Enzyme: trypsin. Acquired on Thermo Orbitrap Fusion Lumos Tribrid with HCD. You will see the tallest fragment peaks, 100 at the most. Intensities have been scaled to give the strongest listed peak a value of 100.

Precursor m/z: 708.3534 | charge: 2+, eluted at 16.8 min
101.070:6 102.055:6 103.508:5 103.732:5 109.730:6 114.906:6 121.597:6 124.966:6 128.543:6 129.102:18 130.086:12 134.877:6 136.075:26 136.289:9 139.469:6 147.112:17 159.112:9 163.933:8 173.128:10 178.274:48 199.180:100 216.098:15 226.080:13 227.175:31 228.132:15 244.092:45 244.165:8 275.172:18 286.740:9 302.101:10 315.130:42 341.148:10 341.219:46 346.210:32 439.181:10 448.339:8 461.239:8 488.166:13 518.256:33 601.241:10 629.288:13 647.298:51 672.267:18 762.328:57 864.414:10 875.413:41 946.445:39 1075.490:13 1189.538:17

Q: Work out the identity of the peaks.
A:
immonium Q	101.07
immonium E	102.06
y1-H2O+	129.10
y1-NH3+	130.09
y1+	147.11
a2+	199.18
int NE-CO	216.10
int NE-H2O	226.08
b2+	227.18
int NE	244.09
y2+	275.17
int DEG	302.10
int NEA	315.13
b3+	341.22
y3+	346.21
y4+	461.24
y5+	518.26
y6-H2O+	629.29
y6+	647.30
y7+	762.33
y8+	875.41
y9+	946.45
y10+	1075.49
y11+	1189.54

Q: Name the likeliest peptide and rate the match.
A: LINEALDEGDAQK [secure]